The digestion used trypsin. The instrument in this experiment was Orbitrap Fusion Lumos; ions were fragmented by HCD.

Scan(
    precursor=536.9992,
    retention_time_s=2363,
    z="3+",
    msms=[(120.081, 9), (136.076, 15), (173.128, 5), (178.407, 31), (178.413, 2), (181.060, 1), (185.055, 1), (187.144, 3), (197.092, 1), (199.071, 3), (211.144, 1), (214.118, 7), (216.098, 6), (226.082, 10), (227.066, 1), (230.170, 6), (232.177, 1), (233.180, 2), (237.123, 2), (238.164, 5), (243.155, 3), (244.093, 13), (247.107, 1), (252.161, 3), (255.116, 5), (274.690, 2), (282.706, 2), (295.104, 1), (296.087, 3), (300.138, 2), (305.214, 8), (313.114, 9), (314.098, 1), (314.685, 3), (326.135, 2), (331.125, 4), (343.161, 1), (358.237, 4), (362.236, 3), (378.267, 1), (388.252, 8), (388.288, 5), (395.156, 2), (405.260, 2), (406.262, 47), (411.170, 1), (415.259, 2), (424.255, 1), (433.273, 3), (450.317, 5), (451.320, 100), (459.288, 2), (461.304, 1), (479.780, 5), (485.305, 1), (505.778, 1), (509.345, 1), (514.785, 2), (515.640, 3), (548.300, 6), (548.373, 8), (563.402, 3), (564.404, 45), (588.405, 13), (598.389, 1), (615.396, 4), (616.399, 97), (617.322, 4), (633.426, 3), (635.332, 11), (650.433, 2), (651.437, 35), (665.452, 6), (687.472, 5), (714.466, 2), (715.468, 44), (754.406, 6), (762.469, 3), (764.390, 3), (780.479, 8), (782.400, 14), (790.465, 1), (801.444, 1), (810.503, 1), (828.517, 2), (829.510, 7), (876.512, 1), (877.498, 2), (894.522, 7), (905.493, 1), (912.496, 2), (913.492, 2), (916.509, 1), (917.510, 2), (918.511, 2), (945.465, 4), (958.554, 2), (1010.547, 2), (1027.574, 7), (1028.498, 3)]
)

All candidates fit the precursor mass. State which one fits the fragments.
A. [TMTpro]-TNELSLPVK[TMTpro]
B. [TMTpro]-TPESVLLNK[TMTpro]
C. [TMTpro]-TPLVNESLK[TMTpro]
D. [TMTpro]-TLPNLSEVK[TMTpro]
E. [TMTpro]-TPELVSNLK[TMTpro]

The answer is C, [TMTpro]-TPLVNESLK[TMTpro]. b and y ions that find a matching peak: 2 for A, 2 for B, 11 for C, 3 for D and 4 for E.

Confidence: 0.99
Fragment matches: 451.320 is y1, 564.404 is y2, 282.706 is y2 2+, 651.437 is y3, 780.479 is y4, 894.522 is y5, 406.262 is b1, 616.399 is b3, 715.468 is b4, 829.510 is b5, 958.554 is b6, 633.426 is y3-H2O, 762.469 is y4-H2O, 876.512 is y5-H2O, 877.498 is y5-NH3, 485.305 is b2-H2O, 598.389 is b3-H2O, 1027.574 is b7-H2O, 378.267 is a1, 588.405 is a3, 687.472 is a4, 211.144 is int. PL, 214.118 is int. VN, 216.098 is int. NE-CO, 226.082 is int. NE-H2O, 244.093 is int. NE, 313.114 is int. NES-H2O, 331.125 is int. NES, 343.161 is int. VNE, 424.255 is int. PLVN, 305.214 is whole tag